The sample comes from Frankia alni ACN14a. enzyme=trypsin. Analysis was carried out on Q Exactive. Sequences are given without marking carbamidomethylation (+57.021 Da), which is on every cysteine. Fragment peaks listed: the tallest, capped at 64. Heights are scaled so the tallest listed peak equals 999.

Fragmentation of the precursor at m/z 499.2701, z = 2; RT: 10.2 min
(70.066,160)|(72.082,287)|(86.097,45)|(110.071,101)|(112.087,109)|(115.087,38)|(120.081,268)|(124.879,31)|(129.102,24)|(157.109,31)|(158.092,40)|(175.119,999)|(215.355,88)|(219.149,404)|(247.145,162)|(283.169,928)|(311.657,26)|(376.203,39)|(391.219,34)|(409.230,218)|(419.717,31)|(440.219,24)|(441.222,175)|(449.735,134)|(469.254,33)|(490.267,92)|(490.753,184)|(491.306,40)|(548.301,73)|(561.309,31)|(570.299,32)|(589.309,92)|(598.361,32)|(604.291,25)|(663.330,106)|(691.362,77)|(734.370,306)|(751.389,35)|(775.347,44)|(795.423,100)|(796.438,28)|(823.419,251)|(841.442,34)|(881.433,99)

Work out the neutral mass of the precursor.
It is 996.526 Da, since (m/z − 1.00728) × 2 gives that value.

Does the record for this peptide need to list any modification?
No, none to report.

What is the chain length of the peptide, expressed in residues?
8 residues in total.

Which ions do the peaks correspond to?
175.12,y1 +R
409.23,y3 +PH
283.17,y4^2 +R
751.39,y6 +AD
376.20,y6^2
449.74,y7^2 +F
247.15,b2 +VF
589.31,b5 +ADR
823.42,b7 +PH
157.11,y1-H2O
158.09,y1-NH3
391.22,y3-H2O
548.30,y4-NH3
663.33,y5-NH3
734.37,y6-NH3
881.43,y7-NH3
441.22,y7-NH3^2
219.15,a2
795.42,a7
490.27,prec-H2O^2
490.75,prec-NH3^2
70.07,immonium P
72.08,immonium V
110.07,immonium H
112.09,immonium R-NH3
120.08,immonium F

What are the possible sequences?
VFADRPHR
Match confidence: 0.98

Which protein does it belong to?
asparagine synthase (glutamine-hydrolyzing) (FRAAL4488, Q0RHA1), residues 374 to 381.

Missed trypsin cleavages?
Zero.

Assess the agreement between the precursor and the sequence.
From the calculated m/z, 499.2700, an error of +0.3 ppm follows.

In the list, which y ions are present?
y1, y3, y4, y6 and y7.